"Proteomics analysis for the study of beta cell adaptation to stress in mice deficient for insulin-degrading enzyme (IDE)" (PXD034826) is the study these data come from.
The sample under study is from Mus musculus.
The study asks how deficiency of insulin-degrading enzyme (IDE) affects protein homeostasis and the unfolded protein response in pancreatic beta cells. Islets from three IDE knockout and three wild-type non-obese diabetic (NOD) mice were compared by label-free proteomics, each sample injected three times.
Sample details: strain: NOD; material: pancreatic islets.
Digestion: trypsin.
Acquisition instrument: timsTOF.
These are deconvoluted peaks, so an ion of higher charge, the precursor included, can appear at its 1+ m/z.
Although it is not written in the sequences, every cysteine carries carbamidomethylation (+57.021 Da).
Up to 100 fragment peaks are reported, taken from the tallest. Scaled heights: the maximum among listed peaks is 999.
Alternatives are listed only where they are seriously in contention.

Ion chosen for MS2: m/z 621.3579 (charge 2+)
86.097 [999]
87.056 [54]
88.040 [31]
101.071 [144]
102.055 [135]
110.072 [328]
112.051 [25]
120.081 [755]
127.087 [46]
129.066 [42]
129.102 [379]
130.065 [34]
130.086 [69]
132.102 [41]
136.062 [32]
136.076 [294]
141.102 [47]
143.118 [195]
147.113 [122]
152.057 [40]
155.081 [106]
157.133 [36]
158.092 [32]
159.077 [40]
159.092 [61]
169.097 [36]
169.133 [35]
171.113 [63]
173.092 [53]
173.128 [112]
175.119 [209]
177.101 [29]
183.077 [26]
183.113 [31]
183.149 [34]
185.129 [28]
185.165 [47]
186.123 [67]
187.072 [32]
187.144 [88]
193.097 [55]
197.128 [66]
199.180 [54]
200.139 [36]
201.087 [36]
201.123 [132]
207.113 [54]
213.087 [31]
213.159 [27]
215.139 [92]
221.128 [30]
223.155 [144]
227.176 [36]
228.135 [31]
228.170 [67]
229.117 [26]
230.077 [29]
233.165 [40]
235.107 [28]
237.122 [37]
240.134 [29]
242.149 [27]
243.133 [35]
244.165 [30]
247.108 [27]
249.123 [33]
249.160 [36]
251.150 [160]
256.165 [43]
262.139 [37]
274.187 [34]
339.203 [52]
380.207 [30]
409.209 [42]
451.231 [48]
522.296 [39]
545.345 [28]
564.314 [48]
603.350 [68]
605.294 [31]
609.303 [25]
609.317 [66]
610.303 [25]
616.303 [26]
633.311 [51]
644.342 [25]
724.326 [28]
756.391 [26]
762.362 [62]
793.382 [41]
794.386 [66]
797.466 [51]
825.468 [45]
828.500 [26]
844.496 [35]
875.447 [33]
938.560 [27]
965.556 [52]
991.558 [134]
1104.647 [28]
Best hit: HLFQLLSVER
Assignment confidence: 50%
Lower-ranked matches: something unlisted (prob. 50%)
Ion assignments: 86.097 is immonium L/I; 120.081 is immonium F; 110.072 is immonium H; 175.119 is y1+; 251.150 is b2+; 101.071 is immonium Q; 223.155 is a2+; 102.055 is immonium E; 991.558 is y8+; 603.350 is y5+; 844.496 is y7+; 158.092 is y1-NH3+; 380.207 is b3-H2O+; 1104.647 is y9+; 938.560 is b8+